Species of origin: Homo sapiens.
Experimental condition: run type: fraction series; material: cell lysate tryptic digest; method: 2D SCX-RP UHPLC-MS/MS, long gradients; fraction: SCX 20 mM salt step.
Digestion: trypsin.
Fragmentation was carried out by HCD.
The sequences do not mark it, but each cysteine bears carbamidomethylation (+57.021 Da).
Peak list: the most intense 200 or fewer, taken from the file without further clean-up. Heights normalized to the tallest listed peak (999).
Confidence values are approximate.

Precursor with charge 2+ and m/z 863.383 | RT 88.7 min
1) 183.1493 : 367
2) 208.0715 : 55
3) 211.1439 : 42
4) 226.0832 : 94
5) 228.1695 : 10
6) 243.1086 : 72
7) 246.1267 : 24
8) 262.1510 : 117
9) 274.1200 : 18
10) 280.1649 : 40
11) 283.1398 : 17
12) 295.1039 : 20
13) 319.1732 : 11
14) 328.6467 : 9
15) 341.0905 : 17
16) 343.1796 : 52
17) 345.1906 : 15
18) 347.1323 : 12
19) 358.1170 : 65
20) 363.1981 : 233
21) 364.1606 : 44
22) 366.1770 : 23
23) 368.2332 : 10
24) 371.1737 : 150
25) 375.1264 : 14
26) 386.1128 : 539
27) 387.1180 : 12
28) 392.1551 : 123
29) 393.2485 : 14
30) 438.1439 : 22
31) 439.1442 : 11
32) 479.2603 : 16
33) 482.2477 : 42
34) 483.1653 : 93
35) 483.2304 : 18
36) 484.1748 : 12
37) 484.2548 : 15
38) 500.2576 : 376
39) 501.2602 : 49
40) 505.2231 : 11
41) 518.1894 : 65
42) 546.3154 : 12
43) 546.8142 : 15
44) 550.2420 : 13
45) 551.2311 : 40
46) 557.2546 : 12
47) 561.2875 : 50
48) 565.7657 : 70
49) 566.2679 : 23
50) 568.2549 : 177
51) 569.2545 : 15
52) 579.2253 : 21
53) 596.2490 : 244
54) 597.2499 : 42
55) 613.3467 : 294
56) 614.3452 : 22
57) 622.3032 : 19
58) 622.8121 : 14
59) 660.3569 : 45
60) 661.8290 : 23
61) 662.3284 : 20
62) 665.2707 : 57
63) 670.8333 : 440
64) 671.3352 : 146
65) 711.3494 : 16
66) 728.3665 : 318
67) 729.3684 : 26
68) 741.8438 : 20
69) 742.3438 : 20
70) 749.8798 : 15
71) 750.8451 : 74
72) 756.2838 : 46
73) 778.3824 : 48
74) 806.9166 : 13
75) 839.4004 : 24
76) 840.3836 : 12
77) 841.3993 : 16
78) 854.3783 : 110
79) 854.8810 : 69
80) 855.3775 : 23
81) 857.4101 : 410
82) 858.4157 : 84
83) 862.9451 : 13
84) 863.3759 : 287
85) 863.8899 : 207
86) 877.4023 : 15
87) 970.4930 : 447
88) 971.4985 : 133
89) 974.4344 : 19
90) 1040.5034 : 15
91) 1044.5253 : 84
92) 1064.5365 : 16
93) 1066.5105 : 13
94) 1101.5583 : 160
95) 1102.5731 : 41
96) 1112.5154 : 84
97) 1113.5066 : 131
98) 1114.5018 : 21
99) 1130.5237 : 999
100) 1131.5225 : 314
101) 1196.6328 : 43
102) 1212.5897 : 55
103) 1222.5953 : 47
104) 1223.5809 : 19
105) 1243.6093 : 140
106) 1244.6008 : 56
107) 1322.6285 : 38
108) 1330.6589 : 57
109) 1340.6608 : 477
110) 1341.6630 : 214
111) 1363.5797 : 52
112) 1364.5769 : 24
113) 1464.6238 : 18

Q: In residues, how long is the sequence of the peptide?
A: 14 residues.

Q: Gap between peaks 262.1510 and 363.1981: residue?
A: Peak-to-peak difference 101.0471; matches threonine (T), residue mass 101.0477.

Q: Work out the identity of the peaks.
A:
- 183.1493: PI-28 internal
- 208.0715: b2-18
- 211.1439: PI internal
- 226.0832: b2
- 246.1267: IC-28 internal
- 262.1510: y2
- 274.1200: IC internal
- 345.1906: y3-18
- 358.1170: a3
- 363.1981: y3
- 366.1770: DIH internal
- 371.1737: CPI internal
- 386.1128: b3
- 387.1180: b3 isotope
- 482.2477: y4-18
- 483.1653: b4
- 483.2304: y4-17
- 484.2548: PICL internal
- 500.2576: y4
- 501.2602: y4 isotope
- 518.1894: CLED internal
- 557.2546: y9-17(2+)
- 565.7657: y9(2+)
- 566.2679: y9(2+) isotope
- 568.2549: a5
- 569.2545: a5 isotope
- 579.2253: b5-17
- 596.2490: b5
- 597.2499: b5 isotope
- 613.3467: y5
- 614.3452: y5 isotope
- 622.3032: y10(2+)
- 661.8290: y11-18(2+)
- 662.3284: y11-18(2+) isotope
- 670.8333: y11(2+)
- 671.3352: y11(2+) isotope
- 728.3665: y6
- 729.3684: y6 isotope
- 741.8438: y12-18(2+)
- 742.3438: y12-18(2+) isotope
- 750.8451: y12(2+)
- 756.2838: b6
- 839.4004: y7-18
- 840.3836: y7-17
- 854.3783: precursor-18(2+)
- 854.8810: precursor-18(2+) isotope
- 855.3775: precursor-18(2+) 2nd isotope
- 857.4101: y7
- 858.4157: y7 isotope
- 970.4930: y8
- 971.4985: y8 isotope
- 1112.5154: y9-18
- 1113.5066: y9-17
- 1114.5018: y9-17 isotope
- 1130.5237: y9
- 1131.5225: y9 isotope
- 1243.6093: y10
- 1340.6608: y11
- 1341.6630: y11 isotope
- 1363.5797: b11
- 1364.5769: b11 isotope
- 1464.6238: b12

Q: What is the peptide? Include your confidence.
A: (pyro)-QNCPICLEDIHTSR
How sure: 0.99
Runners-up: none found
Looks chimeric with: IGGPATQGPGMVVGDELK, charge 2, m/z 863.45; its peaks: y5 561.2875, y6 660.3569, y11 1101.5583, y13 1330.6589